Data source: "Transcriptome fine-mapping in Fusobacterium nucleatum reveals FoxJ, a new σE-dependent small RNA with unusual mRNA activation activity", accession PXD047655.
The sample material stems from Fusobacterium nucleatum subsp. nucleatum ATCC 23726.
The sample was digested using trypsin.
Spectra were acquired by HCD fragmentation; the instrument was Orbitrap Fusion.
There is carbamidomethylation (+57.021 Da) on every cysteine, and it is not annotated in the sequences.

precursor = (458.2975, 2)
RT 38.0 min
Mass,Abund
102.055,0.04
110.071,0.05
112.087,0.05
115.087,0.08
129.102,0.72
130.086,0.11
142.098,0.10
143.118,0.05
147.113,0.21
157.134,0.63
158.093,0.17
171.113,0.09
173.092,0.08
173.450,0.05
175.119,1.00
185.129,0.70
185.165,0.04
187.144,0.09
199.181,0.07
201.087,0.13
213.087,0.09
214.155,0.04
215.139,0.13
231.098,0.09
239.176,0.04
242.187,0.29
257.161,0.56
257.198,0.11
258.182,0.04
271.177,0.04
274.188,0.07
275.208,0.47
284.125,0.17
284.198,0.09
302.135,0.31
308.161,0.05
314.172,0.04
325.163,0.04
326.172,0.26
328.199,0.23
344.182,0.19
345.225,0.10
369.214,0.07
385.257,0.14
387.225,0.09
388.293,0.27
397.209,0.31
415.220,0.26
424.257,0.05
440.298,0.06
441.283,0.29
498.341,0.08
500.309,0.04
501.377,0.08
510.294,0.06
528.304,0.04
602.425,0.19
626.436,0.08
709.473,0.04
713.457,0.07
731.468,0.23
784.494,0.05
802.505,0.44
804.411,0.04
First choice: IAETIIKK
Reliability: tentative
Alternatives: LAETIIKK, tentative
I/L variants: identical fragment masses.
Labelled peaks (best match): 129.102 [y1-H2O], 185.129 [b2], 157.134 [a2], 275.208 [y2], 802.505 [y7], 302.135 [internal AET], 397.209 [b4-H2O], 388.293 [y3], 415.220 [b4], 326.172 [internal ETI-H2O], 731.468 [y6], 147.113 [y1], 602.425 [y5], 344.182 [internal ETI], 284.125 [internal AET-H2O], 130.086 [y1-NH3], 257.198 [y2-H2O], 387.225 [a4], 501.377 [y4], 713.457 [y6-H2O], 510.294 [b5-H2O], 784.494 [y7-H2O], 528.304 [b5], 102.055 [immonium E], 258.182 [y2-NH3], 500.309 [a5], 314.172 [b3]